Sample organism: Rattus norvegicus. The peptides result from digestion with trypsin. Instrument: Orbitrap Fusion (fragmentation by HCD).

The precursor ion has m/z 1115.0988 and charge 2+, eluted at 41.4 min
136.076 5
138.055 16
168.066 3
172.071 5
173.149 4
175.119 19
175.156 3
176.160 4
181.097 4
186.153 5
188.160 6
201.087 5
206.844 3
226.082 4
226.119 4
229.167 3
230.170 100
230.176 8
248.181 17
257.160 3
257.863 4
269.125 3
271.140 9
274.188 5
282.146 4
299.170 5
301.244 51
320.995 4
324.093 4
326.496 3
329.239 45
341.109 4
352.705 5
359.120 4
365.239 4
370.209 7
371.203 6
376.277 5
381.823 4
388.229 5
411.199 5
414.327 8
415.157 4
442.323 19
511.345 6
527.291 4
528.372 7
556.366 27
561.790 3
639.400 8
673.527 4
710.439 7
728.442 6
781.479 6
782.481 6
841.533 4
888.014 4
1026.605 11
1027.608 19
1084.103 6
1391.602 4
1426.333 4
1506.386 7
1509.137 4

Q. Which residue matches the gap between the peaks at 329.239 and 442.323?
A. Between the peaks lies a gap of 113.084, matching leucine or isoleucine (L/I), for which the residue mass is 113.084.

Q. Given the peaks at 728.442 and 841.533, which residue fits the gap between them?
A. That is a gap of 113.091, so it matches leucine or isoleucine (L/I) (residue mass 113.084).

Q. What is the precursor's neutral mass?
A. Neutral mass: 2228.183 Da; formula: (m/z − 1.00728) × 2.

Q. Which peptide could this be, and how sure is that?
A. [TMT6plex]-VLNM[Oxidation]AAENDANIAIVGNVR (prob. 99%)

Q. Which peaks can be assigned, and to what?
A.
mz,ion
230.170,whole tag
301.244,a1
329.239,b1
556.366,b3
175.119,y1
442.323,b2
1026.605,y10
271.140,int(VGN)
414.327,a2
639.400,b4-CH4SO
528.372,a3
710.439,b5-CH4SO
370.209,int(ANIA)
371.203,y3-NH3
728.442,y7
781.479,b6-CH4SO
299.170,int(ANI)
388.229,y3
274.188,y2
359.120,int(END)
415.157,int(NDAN)
341.109,int(END-H2O)
527.291,y5-NH3
841.533,y8
257.160,y2-NH3

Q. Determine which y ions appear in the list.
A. y1, y2, y3, y7, y8 and y10.

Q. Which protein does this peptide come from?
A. Neurexin-1 (Nrxn1, Q63372), residues 1330 to 1348.